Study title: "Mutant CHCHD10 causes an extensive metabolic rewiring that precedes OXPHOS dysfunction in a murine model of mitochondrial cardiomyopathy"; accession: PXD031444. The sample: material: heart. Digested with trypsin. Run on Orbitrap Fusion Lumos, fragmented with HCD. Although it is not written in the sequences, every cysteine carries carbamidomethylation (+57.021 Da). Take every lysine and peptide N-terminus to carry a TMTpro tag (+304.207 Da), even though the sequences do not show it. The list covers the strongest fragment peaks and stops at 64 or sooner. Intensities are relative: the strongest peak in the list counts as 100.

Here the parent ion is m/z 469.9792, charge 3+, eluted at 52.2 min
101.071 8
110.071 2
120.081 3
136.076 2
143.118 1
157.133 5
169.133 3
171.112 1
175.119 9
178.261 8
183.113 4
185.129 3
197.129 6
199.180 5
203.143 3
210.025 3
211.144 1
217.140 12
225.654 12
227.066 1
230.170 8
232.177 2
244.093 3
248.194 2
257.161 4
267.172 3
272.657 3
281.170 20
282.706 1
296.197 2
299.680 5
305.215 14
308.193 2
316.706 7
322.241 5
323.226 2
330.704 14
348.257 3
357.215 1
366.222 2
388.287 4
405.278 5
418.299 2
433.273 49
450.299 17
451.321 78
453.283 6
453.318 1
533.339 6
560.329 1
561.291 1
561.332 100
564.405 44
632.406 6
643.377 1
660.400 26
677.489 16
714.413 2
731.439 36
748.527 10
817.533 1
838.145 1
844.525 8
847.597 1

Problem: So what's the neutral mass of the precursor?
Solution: The expression (m/z − 1.00728) × 3 evaluates to 1406.916 Da.

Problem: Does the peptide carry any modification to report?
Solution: No reportable modification.

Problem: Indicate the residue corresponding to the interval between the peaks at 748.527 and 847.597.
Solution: Observed 99.070, residue mass 99.068, matched to valine (V).

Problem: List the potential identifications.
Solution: QQVALLK
Confidence: 99%

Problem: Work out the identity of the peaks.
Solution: 101.071 is immonium Q | 143.118 is internal-VA-CO | 157.133 is internal-AL-CO | 171.112 is internal-VA | 185.129 is internal-AL | 282.706 is y2(2+) | 305.215 is tag ion | 405.278 is a1 | 433.273 is b1 | 451.321 is y1 | 533.339 is a2 | 561.332 is b2 | 564.405 is y2 | 632.406 is a3 | 643.377 is b3-NH3 | 660.400 is b3 | 677.489 is y3 | 714.413 is b4-NH3 | 731.439 is b4 | 748.527 is y4 | 844.525 is b5 | 847.597 is y5

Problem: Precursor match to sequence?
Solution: The computed m/z is 469.9775; the error is therefore +3.6 ppm.

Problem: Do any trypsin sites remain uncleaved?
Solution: Zero missed sites.

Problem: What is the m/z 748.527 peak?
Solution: The ion observed at m/z 748.527 is y4. It represents the last 4 residues (ALLK), charge 1+.

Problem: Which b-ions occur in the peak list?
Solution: b1, b2, b3, b4 and b5.